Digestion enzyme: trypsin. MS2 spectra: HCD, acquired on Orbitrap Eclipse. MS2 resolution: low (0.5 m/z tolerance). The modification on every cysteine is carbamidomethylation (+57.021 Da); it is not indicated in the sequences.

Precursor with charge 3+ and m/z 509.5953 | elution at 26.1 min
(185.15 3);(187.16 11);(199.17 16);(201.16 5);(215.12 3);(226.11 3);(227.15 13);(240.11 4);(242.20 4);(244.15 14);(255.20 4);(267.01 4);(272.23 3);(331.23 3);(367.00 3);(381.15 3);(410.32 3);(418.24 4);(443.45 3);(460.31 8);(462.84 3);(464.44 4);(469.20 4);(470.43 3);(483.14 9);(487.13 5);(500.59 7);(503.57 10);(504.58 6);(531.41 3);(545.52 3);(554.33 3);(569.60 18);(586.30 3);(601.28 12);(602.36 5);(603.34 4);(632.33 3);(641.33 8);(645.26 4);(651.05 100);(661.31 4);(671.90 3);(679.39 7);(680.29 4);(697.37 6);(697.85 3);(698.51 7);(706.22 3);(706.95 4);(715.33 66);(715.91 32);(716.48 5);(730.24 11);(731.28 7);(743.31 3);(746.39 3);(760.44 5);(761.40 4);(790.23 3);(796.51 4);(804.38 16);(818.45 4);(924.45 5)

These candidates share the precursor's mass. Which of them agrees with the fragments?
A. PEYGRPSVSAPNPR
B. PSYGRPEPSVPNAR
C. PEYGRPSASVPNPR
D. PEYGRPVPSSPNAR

Answer: A
Counting the matched b and y ions gives 14 for A, 4 for B, 10 for C and 9 for D.

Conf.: 0.99
Marked peaks: 199.17 (a(2)), 227.15 (b(2)), 272.23 (y(2)), 462.84 (y(9)(2+)), 483.14 (y(4)), 503.57 (precursor-18(3+)), 554.33 (y(5)), 569.60 (y(11)(2+)), 641.33 (y(6)), 651.05 (y(12)(2+)), 715.33 (y(13)(2+)), 924.45 (y(9))